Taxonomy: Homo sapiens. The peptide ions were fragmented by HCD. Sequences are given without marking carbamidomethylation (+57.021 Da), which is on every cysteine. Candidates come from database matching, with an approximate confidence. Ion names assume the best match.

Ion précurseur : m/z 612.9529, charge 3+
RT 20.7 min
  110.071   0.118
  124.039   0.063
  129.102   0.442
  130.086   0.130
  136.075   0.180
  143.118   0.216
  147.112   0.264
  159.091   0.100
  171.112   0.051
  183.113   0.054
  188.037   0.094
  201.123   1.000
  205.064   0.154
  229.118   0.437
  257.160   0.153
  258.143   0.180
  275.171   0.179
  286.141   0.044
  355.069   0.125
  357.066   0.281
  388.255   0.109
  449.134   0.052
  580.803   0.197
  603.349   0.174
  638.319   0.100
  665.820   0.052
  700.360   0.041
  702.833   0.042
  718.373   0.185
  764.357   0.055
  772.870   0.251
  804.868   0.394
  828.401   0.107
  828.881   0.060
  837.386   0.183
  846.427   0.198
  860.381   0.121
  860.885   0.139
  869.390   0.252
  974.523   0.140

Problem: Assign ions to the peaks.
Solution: {"y1-H2O": 129.102, "y1-NH3": 130.086, "y1": 147.112, "immonium W": 159.091, "a2": 201.123, "internal-GM[Oxidation]": 205.064, "b2": 229.118, "y2-H2O": 257.160, "a3": 258.143, "y2": 275.171, "b3": 286.141, "y3": 388.255, "internal-GM[Oxidation]ED": 449.134, "y9^2": 580.803, "y5": 603.349, "y10^2": 638.319, "y6-H2O": 700.360, "y11^2": 702.833, "y6": 718.373, "y13-CH4SO^2": 772.870, "y13^2": 804.868, "y14-CH4SO^2": 837.386, "y7": 846.427, "y14-H2O^2": 860.381, "y14-H2O^2 iso1": 860.885, "y14^2": 869.390, "y8": 974.523}

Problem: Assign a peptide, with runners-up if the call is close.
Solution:
#1 VEGM[Oxidation]EDWKQDSQLQK (99%)

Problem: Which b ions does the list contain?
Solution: b2 and b3.